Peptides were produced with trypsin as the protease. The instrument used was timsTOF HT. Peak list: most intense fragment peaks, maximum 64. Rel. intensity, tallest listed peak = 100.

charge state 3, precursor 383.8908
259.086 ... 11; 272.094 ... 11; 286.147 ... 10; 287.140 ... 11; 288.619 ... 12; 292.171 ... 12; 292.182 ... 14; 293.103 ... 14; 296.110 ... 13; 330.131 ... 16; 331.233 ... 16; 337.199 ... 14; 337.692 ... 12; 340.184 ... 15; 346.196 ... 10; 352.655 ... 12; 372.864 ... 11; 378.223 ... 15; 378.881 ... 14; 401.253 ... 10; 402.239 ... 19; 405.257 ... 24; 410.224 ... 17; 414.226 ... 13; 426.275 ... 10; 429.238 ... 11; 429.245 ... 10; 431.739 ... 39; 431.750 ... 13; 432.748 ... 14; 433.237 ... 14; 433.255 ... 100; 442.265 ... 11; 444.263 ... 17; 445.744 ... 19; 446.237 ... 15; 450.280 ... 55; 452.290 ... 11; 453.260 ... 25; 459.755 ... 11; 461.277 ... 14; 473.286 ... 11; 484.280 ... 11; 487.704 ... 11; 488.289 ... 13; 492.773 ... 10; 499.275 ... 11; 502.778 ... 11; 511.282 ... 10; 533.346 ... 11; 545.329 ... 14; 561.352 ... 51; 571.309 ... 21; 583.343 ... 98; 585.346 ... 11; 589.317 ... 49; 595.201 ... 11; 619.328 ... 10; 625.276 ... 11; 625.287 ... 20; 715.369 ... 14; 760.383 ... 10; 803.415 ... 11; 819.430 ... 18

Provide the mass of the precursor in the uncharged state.
Mass (neutral) 1148.651 Da, computed as (m/z − 1.00728) × 3.

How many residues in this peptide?
Number of residues: 9.

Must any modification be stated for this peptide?
No reportable modification.

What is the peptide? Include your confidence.
RLYKEEALK
Estimated confidence: probable

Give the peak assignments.
| m/z | ion |
|---|---|
| 433.26 | b3 |
| 561.35 | b4 |
| 589.32 | y5 |
| 431.74 | y7-H2O²⁺ |
| 405.26 | a3 |
| 571.31 | y5-H2O |
| 445.74 | b7²⁺ |
| 819.43 | b6 |
| 410.22 | b6²⁺ |
| 331.23 | y3 |
| 330.13 | internal-EEA |
| 378.22 | precursor-NH3³⁺ |
| 488.29 | y8-H2O²⁺ |
| 442.27 | y4-H2O |

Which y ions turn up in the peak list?
y3 and y5.

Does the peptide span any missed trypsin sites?
2, located after R1 and K4.

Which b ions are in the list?
b3, b4, b6 and b7.

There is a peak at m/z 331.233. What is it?
The ion y3 gives the peak at m/z 331.233; it corresponds to the last 3 residues (ALK), charge 1+.